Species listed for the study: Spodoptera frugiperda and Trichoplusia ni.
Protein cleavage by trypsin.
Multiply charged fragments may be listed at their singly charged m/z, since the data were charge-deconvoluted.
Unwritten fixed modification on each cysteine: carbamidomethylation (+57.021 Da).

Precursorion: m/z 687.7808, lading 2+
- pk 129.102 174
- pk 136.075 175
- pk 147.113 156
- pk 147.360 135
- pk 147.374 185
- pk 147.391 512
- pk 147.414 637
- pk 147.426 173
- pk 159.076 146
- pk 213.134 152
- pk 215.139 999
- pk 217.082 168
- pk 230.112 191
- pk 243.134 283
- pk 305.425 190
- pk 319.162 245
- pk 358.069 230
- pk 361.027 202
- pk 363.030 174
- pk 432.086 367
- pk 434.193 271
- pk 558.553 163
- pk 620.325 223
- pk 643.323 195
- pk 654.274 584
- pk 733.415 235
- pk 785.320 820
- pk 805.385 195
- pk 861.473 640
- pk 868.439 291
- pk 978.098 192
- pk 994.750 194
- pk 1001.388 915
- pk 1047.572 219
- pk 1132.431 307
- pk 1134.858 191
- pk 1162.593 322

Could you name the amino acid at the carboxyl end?
Lysine (K)

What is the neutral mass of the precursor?
Neutral mass = 2 × (m/z − 1.00728) = 1373.547 Da.

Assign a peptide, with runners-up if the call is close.
  ELMSEMGYDGDK (near certain)

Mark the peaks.
129.10 (y1-H2O), 136.08 (immonium Y), 147.11 (y1), 215.14 (a2), 217.08 (int. SE), 243.13 (b2), 319.16 (y3), 434.19 (y4), 654.27 (y6), 785.32 (y7), 1001.39 (y9), 1132.43 (y10)

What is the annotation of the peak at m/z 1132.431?
The peak at m/z 1132.431 belongs to y10, i.e. the last 10 residues (MSEMGYDGDK), charge 1+.